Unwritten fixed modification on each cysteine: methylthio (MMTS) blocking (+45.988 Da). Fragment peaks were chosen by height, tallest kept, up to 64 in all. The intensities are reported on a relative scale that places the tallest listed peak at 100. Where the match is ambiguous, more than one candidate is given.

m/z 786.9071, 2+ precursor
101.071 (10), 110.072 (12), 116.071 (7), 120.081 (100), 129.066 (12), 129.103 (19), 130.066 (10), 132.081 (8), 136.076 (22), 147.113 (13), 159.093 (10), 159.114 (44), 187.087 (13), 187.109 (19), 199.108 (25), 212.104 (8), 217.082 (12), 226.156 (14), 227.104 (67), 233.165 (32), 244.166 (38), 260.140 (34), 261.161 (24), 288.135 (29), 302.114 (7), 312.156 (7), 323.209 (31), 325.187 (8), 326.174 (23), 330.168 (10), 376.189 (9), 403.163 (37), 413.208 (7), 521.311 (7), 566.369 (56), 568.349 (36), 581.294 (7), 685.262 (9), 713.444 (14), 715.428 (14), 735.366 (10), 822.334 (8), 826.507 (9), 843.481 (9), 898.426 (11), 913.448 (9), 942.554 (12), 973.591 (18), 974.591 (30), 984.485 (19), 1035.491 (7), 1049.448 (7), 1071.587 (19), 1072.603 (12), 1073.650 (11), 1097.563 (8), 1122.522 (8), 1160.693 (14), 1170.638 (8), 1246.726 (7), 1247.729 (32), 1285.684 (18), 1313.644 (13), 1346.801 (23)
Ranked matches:
1. TWDVEVQFPNLPK, probability 99%
PTMs: none | Elemental formula: C74H109N17O21 | Bond coverage: 8 of 12 | Protein: Iron-sulfur cluster assembly factor IBA57, mitochondrial (IBA57, P47158) | Protein positions: 206-218 | Species: Saccharomyces cerevisiae | Observed mass: 1571.800 Da | Order taken from the database: T1-W2, Q7-F8, P9-L11
Marked peaks: 101.07 (imm. Q), 120.08 (imm. F), 129.10 (y1-H2O), 147.11 (y1), 159.09 (imm. W), 226.16 (y2-H2O), 244.17 (y2), 260.14 (a2), 288.14 (b2), 325.19 (internal-PNL), 403.16 (b3), 568.35 (y5), 843.48 (y7), 942.55 (y8), 1071.59 (y9), 1285.68 (y11)
Apparently also in the isolation window: FLDTLANDYFLNK (2+, m/z 787.39): 261.16 (b2), 376.19 (b3), 521.31 (y4), 913.45 (y7), 984.49 (y8), 1097.56 (y9), 1313.64 (b11)

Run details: The sample is from Saccharomyces cerevisiae. Sample conditions: material: mitochondria; method: Orbitrap Exploris 480, DDA positive mode. Enzyme: trypsin.